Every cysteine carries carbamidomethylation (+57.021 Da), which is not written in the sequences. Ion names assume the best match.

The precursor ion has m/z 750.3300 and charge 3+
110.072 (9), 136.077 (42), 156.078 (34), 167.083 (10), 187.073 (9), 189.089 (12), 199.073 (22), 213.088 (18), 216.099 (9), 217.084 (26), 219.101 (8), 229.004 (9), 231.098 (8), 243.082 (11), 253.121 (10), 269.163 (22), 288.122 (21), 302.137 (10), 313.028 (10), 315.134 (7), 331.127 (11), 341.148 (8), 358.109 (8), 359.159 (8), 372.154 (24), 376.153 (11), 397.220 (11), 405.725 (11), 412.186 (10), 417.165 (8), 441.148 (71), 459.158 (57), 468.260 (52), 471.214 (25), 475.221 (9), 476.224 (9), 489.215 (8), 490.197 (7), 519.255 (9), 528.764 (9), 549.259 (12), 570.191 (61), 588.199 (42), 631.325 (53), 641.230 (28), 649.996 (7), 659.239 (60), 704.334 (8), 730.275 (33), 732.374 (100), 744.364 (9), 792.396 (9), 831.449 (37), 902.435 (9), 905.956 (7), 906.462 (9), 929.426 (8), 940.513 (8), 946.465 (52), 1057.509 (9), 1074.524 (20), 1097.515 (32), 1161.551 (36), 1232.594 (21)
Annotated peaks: {"110.072": "Imm-H", "136.077": "Imm-Y", "156.078": "y1+", "189.089": "internal-DT-CO", "199.073": "internal-DT-H2O", "213.088": "internal-TE-H2O", "216.099": "internal-SQ", "217.084": "internal-DT", "231.098": "internal-TE", "243.082": "b2+", "269.163": "y2+", "288.122": "internal-ASE", "302.137": "internal-TEA", "331.127": "internal-SQD", "358.109": "b3+", "359.159": "internal-AASE", "397.220": "y3+", "417.165": "internal-DTEA", "441.148": "b4-H2O+", "459.158": "b4+", "468.260": "y4+", "528.764": "y9-H2O++", "570.191": "b5-H2O+", "588.199": "b5+", "631.325": "y5+", "641.230": "b6-H2O+", "659.239": "b6+", "730.275": "b7+", "732.374": "y6+", "831.449": "y7+", "946.465": "y8+", "1057.509": "y9-NH3+", "1074.524": "y9+", "1161.551": "y10+", "1232.594": "y11+"}
Interpretation: [-17.0265]-QMDTEAAASEASQDVTYAQLH - 0.99
Modifications: cyclisation to pyroglutamate on the N-terminus
Chemical formula: C93H141N25O38S
Error: +4.1 ppm
Bond coverage: 17 of 20
Organism: Homo sapiens
Measured neutral mass: 2247.968 Da

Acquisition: Species: Homo sapiens. MS2 fragmentation method: HCD.